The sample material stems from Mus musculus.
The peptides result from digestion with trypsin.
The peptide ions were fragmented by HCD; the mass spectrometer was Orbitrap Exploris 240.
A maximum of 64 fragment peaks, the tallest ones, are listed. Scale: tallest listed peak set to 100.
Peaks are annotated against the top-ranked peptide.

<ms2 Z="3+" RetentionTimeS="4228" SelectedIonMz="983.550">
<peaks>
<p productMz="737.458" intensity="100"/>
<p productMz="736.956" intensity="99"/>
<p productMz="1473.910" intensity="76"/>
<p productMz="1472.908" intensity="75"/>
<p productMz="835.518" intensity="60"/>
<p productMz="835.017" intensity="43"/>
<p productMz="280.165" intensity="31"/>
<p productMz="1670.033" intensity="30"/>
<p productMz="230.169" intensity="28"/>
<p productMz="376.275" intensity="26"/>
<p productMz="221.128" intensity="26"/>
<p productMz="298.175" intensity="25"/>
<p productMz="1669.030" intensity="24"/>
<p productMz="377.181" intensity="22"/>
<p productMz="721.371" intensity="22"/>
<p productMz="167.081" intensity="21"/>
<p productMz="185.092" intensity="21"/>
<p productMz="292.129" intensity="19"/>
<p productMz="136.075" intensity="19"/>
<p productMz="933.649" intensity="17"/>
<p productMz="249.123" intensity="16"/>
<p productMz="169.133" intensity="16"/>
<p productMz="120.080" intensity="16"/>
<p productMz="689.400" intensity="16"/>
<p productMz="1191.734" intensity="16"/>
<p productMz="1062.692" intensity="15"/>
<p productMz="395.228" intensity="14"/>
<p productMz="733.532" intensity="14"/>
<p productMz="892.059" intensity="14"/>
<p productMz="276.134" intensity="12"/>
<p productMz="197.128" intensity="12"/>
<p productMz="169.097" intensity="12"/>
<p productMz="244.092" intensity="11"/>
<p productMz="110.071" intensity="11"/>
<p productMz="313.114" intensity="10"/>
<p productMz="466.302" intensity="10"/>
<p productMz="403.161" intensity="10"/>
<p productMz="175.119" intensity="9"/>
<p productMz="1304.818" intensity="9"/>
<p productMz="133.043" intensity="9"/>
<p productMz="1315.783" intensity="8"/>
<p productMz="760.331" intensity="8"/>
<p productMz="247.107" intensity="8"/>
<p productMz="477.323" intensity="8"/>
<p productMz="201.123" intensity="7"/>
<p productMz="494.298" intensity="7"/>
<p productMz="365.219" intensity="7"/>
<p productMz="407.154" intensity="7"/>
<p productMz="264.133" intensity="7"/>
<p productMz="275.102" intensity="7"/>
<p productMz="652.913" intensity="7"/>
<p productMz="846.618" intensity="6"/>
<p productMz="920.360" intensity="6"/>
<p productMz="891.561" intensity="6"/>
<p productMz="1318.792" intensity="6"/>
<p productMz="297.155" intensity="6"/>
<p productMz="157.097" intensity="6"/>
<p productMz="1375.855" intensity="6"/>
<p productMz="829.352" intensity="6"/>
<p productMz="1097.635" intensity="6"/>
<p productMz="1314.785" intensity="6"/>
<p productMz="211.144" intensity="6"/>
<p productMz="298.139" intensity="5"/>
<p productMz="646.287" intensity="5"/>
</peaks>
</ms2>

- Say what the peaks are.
  immonium F at 120.080; immonium Y at 136.075; a2 at 221.128; intact tag at 230.169; b2 at 249.123; internal SLP-H2O at 280.165; internal SLP at 298.175; internal PVPA at 365.219; y1 at 376.275; b3 at 377.181; internal PSLP at 395.228; internal YQD at 407.154; internal PSLPV at 494.298; y7 2+ at 652.913; y2 at 733.532; y9 2+ at 736.956; y9 2+ isotope at 737.458; y11 2+ at 835.017; y11 2+ isotope at 835.518; y3 at 846.618; y12 2+ at 891.561; y4 at 933.649; y5 at 1062.692; y6 at 1191.734; y7 at 1304.818; y8 at 1375.855; y9 at 1472.908; y9 isotope at 1473.910; y11 at 1669.030; y11 isotope at 1670.033

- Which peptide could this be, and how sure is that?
  TFQYQDSLPSLPVPALEESLK(tmt)K(tmt) - 0.99

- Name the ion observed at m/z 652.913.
  mz=652.913; ion=y7 2+; description=the last 7 residues (LEESLKK), charge 2+